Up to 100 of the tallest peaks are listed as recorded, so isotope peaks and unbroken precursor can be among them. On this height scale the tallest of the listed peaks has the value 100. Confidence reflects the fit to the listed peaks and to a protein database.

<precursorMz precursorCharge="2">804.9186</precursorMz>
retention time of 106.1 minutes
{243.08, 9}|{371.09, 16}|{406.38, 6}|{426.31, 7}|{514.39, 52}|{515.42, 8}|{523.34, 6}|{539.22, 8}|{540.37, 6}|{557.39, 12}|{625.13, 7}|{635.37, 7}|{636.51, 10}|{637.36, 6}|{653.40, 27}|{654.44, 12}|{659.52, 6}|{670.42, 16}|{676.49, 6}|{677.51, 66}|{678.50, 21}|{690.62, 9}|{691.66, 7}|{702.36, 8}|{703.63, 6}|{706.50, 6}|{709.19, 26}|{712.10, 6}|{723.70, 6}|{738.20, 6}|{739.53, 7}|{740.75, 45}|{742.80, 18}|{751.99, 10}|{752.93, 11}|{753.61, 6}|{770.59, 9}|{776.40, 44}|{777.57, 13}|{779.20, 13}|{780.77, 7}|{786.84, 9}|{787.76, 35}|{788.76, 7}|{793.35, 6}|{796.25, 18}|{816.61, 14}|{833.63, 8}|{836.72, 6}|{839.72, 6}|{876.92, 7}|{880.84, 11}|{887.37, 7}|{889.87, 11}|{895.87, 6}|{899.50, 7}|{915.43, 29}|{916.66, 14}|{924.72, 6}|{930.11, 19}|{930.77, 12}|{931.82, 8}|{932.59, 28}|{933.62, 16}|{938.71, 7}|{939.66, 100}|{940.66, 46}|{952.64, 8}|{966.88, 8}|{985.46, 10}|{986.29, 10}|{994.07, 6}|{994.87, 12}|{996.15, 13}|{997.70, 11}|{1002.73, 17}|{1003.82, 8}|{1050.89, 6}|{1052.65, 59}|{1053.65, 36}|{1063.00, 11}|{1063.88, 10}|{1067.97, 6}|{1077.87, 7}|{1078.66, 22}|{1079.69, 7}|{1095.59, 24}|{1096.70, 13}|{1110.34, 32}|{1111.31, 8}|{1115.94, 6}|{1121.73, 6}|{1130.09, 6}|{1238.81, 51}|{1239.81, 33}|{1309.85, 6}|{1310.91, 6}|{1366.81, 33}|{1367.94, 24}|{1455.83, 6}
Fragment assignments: 514.39: y4 | 677.51: y5 +Y | 776.40: y6 +V | 939.66: y7 +Y | 1052.65: y8 +L | 1238.81: y9 +W | 1309.85: y10 +A | 1366.81: y11 +G | 243.08: b2 +NQ | 371.09: b4 +GA | 557.39: b5 +W | 670.42: b6 +L | 833.63: b7 +Y | 932.59: b8 +V | 1095.59: b9 +Y | 659.52: y5-H2O | 539.22: b5-H2O | 653.40: b6-NH3 | 915.43: b8-NH3 | 1078.66: b9-NH3 | 796.25: prec-H2O++ | 515.42: y4 iso1 | 654.44: b6-NH3 iso1 | 678.50: y5 iso1 | 777.57: y6 iso1 | 933.62: b8 iso1 | 940.66: y7 iso1 | 1053.65: y8 iso1 | 1079.69: b9-NH3 iso1 | 1096.70: b9 iso1 | 1239.81: y9 iso1 | 1367.94: y11 iso1
Interpretation: NQGAWLYVYPYVK[Label:13C(6)15N(2)]
Estimated confidence: 99%
PTMs: a heavy SILAC label on K13; Elemental formula: C73[13C]6H109N15[15N]2O19; Calculated monoisotopic mass: 1607.8228 Da; Precursor mass error: -0.1 ppm; Protein match: 2-oxoglutarate dehydrogenase E1 component (odhA, A6QGW6); Neutral mass: 1607.823 Da; Residues whose order the peaks leave open: N1-Q2, P10-K13

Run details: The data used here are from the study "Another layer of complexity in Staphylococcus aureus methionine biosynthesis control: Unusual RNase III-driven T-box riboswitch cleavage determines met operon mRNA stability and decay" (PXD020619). The sample was sourced from Staphylococcus aureus subsp. aureus str. Newman. For digestion, trypsin was used. Ion dissociation was performed by CID. Fragment masses are of low resolution, good to about 0.5 m/z.